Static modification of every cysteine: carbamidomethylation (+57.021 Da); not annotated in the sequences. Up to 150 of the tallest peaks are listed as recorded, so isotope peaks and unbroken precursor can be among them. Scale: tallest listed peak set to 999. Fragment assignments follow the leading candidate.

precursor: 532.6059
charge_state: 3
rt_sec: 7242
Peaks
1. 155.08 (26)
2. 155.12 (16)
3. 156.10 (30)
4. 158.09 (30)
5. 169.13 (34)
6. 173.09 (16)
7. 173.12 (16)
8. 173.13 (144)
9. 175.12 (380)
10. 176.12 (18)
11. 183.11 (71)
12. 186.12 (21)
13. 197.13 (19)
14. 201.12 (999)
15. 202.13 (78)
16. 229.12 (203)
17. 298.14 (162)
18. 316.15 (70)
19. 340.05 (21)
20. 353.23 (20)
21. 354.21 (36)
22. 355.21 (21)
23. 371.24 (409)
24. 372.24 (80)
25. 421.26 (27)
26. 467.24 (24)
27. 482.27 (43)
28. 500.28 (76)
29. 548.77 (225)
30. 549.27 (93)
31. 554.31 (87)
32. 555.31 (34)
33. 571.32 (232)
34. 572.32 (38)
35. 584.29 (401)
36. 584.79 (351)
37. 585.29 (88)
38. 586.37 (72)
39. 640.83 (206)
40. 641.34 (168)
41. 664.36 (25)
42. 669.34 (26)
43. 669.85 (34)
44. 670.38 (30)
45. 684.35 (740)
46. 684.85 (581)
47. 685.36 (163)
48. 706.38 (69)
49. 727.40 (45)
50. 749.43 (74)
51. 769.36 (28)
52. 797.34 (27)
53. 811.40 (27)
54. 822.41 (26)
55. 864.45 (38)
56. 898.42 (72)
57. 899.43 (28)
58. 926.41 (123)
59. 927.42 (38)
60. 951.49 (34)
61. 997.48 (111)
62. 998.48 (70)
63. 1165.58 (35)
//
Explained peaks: none made
Rank 1: not identified
Neutral mass: 1594.796 Da

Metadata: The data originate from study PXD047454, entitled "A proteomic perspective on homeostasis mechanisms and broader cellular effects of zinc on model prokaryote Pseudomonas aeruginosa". Species: Pseudomonas aeruginosa PAO1. Sample details: material: cells; medium: M9 minimal medium; time: 16 h (mid-log phase). Enzymatic digestion was performed using trypsin. Acquired on Q Exactive.